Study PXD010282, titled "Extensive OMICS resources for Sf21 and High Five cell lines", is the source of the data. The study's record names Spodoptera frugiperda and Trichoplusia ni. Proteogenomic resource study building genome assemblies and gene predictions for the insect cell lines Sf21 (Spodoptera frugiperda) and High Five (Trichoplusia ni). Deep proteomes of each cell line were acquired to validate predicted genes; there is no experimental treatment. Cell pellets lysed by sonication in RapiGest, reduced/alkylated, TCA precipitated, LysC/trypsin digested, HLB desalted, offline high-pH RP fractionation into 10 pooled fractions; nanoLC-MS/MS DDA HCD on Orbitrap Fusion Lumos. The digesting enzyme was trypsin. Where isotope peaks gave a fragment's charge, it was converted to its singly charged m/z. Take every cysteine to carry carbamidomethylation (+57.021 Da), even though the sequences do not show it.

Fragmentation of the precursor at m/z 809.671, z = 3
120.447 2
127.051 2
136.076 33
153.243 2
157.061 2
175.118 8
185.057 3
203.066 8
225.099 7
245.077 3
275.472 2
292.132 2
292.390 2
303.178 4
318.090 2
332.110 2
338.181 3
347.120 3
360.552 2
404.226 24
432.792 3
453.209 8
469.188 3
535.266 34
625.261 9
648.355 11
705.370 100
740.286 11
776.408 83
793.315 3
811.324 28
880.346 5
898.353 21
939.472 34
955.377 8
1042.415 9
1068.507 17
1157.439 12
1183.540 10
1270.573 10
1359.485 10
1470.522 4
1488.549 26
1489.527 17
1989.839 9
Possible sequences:
1. HSLN(+0.98)GDDASGSDSDEYAGLMTQR, probability 99%
PTMs: deamidation on N4; Elemental formula: C96H147N29O43S; Theoretical neutral mass: 2425.9928 Da; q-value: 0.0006; Source protein: Uncharacterized protein LOC113498982 isoform X1 (LOC113498982, A0A7E5W497); Protein positions: 539-561; Organism: Trichoplusia ni; Neutral mass: 2425.991 Da
What each peak is: y1 at 175.118 | y2 at 303.178 | y3 at 404.226 | y4 at 535.266 | y5 at 648.355 | y6 at 705.370 | y7 at 776.408 | y8 at 939.472 | y9 at 1068.507 | y10 at 1183.540 | y11 at 1270.573 | b2 at 225.099 | b3 at 338.181 | b4 at 453.209 | b6 at 625.261 | b7 at 740.286 | b8 at 811.324 | b9 at 898.353 | b10 at 955.377 | b11 at 1042.415 | b12 at 1157.439 | b14 at 1359.485 | b15 at 1488.549 | b8-H2O at 793.315 | b9-H2O at 880.346 | b10-H2O 2+ at 469.188 | b15-H2O at 1470.522 | internal-SD-H2O at 185.057 | internal-SD at 203.066 | internal-DE at 245.077 | internal-YAG at 292.132 | internal-SDE at 332.110 | internal-SGSD at 347.120 | Imm-Y at 136.076